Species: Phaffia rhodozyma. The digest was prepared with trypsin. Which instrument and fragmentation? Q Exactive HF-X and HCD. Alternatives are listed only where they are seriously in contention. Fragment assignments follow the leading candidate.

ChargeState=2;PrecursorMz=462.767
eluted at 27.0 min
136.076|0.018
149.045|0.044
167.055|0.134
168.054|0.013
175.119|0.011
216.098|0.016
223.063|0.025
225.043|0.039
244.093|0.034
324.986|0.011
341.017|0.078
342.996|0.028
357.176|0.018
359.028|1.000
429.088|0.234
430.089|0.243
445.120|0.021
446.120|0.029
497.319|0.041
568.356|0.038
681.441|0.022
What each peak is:
ion	m/z
y1	175.119
a2	216.098
b2	244.093
b3	357.176
y4	497.319
y5	568.356
y6	681.441
Proposed peptide: NEIAPKPR
Confidence: 80%
Observed mass: 923.519 Da